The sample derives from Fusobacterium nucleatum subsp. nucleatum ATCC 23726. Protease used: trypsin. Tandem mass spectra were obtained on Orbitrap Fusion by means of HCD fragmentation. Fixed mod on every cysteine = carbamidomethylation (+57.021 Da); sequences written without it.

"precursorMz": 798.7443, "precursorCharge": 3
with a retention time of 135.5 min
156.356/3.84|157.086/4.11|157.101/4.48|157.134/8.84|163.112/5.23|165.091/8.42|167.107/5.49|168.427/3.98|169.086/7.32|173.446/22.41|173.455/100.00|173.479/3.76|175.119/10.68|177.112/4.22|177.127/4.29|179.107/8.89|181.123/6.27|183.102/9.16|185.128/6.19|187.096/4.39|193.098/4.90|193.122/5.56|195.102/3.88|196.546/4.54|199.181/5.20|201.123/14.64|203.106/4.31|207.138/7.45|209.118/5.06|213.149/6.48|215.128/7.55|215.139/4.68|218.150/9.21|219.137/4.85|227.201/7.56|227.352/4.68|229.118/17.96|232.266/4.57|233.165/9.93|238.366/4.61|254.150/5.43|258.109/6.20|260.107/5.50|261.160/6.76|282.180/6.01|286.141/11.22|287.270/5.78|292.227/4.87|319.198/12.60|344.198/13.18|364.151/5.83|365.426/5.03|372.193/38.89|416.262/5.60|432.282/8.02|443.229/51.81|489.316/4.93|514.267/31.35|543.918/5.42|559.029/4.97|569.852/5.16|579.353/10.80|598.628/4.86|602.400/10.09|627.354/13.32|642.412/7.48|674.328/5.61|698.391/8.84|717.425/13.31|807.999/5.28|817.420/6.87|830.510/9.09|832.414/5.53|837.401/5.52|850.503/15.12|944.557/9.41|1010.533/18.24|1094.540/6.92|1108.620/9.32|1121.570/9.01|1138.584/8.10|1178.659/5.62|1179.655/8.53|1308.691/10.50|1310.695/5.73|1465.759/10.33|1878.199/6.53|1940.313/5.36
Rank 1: [Gln->pyro-Glu]-QFLAALAMGAEGIQCGTIFLTAK
Reliability: 0.99
Competing matches: nothing close
PTMs: cyclisation to pyroglutamate on the N-terminus | Molecular formula: C108H172N26O31S2 | Calculated monoisotopic mass: 2393.2123 Da | Share of listed intensity explained: 34% | Cleavages seen: 13 of 22 | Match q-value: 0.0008 | Organism: Fusobacterium nucleatum | Precursor neutral mass: 2393.211 Da | Residues the ladder does not order: Q1-L3, M8-E11, G12-I13, G16-I18, A22-K23
Ions assigned:
443.229	b4
372.193	b3
514.267	b5
1010.533	y9
850.503	y8
201.123	y2-NH3
627.354	b6
344.198	a3
319.198	y3
579.353	y5
1308.691	y12
218.150	y2
1121.570	y10-NH3
698.391	b7
1138.584	y10
432.282	y4
258.109	internal-GAE
260.107	internal-AMG
Probably co-isolated: IDGYTDFIGTEAYNLDLSVKR (3+), giving y1 175.119, b2 229.118, b3 286.141, y4 489.316, y5 602.400, y6 717.425, y7 830.510, y8 944.557, y10 1178.659, y13 1465.759